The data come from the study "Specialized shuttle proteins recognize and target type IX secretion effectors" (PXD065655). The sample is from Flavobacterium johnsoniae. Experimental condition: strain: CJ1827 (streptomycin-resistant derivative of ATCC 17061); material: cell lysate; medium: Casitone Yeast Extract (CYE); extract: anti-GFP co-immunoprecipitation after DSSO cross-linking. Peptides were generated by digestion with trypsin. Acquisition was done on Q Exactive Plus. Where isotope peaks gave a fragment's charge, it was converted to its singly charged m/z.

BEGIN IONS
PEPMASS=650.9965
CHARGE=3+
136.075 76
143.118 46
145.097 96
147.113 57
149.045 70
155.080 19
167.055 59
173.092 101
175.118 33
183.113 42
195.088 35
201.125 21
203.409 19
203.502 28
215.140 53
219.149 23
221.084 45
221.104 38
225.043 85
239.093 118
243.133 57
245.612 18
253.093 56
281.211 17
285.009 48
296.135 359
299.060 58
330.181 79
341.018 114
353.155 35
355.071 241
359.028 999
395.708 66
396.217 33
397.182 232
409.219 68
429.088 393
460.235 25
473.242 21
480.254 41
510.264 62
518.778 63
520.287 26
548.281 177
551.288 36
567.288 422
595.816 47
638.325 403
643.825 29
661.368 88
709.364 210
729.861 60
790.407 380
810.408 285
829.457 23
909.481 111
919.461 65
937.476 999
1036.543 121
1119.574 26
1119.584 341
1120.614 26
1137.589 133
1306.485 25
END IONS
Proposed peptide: (pyro)-QYPGILYSTAGIHPHDAK [probable]
Modifications: cyclisation to pyroglutamate on the N-terminus; Elemental formula: C90H131N23O26; Precursor mass error: +2.1 ppm; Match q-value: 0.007; Protein match: Hydrolase TatD (BKM63_23010, A0A1J7CDT6); Organism: Flavobacterium johnsoniae; Measured neutral mass: 1949.968 Da; Residues whose order the peaks leave open: Q1-P3, G4-G11, I12-H13, P14-A17
Peak identities:
- y1+ +K, 147.113
- y5+, 567.288
- y7++ +IH, 409.219
- y15++, 790.407
- y2-NH3+, 201.125
- immonium Y, 136.075